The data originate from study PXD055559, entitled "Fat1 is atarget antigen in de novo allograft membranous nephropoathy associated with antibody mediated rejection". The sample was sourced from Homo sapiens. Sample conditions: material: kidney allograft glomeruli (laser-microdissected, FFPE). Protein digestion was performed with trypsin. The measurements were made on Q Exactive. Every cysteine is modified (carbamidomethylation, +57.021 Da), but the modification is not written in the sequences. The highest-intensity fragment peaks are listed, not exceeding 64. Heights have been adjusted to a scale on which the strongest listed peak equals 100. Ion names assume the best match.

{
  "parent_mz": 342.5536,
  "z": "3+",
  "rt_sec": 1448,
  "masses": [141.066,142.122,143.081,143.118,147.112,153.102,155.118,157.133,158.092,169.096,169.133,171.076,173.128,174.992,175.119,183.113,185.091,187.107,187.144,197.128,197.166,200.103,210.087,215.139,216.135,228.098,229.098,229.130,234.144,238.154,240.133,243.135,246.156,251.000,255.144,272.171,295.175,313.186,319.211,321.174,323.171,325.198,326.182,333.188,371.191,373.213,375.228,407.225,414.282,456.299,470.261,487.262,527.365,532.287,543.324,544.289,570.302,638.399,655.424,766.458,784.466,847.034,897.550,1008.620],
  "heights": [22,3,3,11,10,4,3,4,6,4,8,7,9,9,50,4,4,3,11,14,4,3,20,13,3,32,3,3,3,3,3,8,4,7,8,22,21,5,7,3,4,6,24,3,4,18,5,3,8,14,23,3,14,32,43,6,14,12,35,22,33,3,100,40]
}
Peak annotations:
- 158.092: y1-NH3
- 175.119: y1
- 255.144: y2-NH3
- 272.171: y2
- 371.191: internal LEQ
- 414.282: y3
- 527.365: y4
- 638.399: y5-NH3
- 655.424: y5
- 766.458: y6-H2O
- 784.466: y6
- 897.550: y7
Proposed peptide: KLEQLK[Methyl]PR
Confidence in the match: 90%
Modifications: methylation on K6
Formula: C46H84N14O12
Calculated mass: 1024.6393 Da
Precursor mass error: -0.3 ppm
Share of listed intensity explained: 38%
Observed mass: 1024.639 Da
Order not fixed by the main ion series: none